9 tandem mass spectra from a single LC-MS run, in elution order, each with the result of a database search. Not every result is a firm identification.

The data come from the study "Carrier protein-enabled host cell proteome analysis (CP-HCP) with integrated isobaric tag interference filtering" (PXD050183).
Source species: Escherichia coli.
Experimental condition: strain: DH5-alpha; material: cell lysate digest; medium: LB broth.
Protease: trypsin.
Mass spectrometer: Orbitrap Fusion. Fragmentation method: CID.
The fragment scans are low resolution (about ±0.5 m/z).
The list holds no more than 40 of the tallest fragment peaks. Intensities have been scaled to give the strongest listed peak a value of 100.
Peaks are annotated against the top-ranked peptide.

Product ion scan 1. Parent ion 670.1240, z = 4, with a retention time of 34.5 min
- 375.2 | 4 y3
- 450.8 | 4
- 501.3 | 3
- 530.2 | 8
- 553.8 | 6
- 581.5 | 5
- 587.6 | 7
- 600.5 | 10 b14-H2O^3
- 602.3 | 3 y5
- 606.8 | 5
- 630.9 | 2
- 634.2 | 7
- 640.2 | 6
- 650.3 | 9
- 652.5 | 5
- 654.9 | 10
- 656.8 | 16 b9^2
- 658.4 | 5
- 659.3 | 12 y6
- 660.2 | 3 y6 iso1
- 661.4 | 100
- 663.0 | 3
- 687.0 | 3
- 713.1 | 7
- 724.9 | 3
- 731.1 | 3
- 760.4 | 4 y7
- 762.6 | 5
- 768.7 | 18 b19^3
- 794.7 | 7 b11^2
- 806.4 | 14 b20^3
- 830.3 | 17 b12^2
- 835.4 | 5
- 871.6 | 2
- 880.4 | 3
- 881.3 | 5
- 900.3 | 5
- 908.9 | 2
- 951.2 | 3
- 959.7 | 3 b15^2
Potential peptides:
1. [TMT6plex]-HQPLLEQHVLYATGTTGNLISR - confident

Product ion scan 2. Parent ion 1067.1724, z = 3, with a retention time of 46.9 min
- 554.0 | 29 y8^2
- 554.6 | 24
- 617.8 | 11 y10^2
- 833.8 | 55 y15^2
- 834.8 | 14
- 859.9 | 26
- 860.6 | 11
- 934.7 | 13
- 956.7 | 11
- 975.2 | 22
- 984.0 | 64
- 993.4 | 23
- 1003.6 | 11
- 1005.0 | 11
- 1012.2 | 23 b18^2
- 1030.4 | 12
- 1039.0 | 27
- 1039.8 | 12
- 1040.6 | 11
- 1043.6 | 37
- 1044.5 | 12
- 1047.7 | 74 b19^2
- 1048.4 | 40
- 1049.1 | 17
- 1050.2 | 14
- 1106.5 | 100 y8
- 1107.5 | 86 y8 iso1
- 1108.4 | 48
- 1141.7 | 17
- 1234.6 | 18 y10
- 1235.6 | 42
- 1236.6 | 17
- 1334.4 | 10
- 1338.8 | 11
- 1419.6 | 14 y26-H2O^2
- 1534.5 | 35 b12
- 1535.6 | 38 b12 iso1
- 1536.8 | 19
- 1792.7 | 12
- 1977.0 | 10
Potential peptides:
1. [TMT6plex]-NVGSFDNNDENVGSGMVGAPAC[Carbamidomethyl]GDVMK[TMT6plex] - possible

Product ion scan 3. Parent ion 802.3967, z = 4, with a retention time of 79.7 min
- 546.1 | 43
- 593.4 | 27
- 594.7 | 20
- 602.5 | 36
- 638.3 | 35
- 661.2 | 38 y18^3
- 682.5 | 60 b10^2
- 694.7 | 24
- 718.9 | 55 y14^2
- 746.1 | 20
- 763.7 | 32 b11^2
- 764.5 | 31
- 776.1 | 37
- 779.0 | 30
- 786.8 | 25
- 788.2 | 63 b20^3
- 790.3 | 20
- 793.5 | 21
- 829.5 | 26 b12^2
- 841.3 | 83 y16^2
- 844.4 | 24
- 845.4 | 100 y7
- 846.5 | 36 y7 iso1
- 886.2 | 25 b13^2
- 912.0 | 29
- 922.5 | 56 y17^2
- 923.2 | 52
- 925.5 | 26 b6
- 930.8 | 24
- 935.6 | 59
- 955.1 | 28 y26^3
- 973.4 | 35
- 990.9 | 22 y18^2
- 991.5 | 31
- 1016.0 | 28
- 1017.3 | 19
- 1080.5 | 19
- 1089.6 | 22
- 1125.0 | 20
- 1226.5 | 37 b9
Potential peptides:
1. [TMT6plex]-DWSGSYETAHYMLGTAAGPHPYPTIVR - probable

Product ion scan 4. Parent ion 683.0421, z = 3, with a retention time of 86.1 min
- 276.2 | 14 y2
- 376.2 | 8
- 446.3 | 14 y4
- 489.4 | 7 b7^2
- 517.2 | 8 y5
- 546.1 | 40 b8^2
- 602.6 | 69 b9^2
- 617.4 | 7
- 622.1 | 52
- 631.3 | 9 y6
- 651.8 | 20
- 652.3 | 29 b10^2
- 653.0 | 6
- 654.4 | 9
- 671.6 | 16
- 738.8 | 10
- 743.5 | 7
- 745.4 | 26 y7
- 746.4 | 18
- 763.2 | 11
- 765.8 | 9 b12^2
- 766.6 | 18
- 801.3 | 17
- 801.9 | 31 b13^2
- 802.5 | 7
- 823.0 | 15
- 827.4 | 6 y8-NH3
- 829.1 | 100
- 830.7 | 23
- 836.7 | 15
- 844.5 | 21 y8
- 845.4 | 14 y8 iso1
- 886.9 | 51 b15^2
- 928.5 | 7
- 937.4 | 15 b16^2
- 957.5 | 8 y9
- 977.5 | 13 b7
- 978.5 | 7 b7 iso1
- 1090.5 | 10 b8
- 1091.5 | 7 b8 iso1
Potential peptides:
1. [TMT6plex]-AEFGEVDILVNNAGITR - confident

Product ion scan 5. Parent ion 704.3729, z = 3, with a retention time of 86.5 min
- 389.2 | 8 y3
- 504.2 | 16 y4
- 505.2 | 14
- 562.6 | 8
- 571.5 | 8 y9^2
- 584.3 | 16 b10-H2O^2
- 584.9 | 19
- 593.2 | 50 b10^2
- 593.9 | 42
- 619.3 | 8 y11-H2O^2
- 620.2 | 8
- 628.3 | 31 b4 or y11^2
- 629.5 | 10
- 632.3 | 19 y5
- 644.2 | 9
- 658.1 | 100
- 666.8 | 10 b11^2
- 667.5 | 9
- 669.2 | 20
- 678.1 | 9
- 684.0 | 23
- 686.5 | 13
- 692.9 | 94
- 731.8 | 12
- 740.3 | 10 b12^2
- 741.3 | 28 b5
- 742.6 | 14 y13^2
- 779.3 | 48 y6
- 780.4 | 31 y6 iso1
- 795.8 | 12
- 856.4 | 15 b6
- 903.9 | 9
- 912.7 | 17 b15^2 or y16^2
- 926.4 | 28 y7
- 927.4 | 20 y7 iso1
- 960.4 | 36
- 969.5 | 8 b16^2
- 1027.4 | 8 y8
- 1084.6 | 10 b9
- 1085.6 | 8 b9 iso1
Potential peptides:
1. [TMT6plex]-GDIIIDGGNTFFQDTIR - confident

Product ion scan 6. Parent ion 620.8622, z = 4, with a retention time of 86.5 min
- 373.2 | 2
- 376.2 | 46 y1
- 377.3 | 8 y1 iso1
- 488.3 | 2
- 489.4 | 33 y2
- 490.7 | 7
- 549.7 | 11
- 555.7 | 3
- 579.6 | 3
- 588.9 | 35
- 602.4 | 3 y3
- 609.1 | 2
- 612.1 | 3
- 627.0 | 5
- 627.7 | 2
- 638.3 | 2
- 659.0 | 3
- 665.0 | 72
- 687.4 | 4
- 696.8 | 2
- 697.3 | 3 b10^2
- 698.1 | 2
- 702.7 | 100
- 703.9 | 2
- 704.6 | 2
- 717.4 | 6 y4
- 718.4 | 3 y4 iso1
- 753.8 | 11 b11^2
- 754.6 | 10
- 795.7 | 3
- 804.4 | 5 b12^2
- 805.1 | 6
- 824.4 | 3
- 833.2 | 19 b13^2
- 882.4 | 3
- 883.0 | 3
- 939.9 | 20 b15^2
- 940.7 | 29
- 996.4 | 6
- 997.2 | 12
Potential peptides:
1. [TMT6plex]-IQVEHPVTEMITGVDLIK[TMT6plex] - probable

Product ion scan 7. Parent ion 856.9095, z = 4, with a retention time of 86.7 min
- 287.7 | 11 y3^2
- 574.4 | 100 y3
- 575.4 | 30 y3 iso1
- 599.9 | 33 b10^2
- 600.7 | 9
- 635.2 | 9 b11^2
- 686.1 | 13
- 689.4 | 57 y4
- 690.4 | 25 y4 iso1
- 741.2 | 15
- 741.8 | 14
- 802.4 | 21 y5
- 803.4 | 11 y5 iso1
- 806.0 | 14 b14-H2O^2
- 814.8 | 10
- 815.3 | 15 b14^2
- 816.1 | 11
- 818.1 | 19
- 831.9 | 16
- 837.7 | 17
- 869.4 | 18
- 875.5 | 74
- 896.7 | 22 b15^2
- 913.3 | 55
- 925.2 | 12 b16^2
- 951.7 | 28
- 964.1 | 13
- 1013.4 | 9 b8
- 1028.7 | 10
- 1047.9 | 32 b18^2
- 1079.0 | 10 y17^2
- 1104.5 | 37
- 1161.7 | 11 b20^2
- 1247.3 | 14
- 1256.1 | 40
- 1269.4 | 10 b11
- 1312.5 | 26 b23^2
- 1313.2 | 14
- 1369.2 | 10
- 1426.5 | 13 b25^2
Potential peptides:
1. [TMT6plex]-GGDGNYGYNAATEEYGNMIDMGILDPTK[TMT6plex] - possible

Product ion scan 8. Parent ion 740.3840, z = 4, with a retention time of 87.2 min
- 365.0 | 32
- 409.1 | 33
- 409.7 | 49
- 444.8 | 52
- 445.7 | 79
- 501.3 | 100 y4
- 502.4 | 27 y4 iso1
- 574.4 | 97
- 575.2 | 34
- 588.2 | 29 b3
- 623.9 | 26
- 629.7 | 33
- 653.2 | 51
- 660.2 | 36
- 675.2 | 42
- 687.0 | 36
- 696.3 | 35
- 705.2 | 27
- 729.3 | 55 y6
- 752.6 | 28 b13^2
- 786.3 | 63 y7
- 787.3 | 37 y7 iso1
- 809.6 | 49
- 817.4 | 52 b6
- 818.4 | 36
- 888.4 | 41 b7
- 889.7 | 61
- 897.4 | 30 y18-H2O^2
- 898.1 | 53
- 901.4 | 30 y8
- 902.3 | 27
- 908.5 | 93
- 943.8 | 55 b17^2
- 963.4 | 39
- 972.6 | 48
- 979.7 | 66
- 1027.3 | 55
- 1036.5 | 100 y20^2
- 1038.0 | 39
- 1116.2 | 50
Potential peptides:
1. [TMT6plex]-NMITGAAQMDGAILVVAATDGPMPQTR - probable

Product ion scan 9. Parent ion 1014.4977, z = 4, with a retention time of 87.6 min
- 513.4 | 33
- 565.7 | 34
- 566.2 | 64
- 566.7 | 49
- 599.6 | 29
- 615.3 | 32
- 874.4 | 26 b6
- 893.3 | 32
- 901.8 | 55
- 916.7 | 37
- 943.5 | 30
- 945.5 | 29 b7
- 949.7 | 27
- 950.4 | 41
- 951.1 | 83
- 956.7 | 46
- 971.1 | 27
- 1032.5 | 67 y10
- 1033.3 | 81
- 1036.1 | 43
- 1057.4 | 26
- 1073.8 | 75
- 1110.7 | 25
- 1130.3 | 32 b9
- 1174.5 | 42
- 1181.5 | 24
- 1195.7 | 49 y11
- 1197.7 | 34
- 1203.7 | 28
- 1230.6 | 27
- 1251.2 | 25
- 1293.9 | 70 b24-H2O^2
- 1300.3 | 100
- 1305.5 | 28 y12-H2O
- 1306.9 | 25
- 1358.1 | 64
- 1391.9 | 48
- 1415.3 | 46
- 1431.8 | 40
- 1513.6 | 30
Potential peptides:
1. [TMT6plex]-AEVMDVANAVLDGTDAVMLSAETAAGQYPSETVAAMAR - possible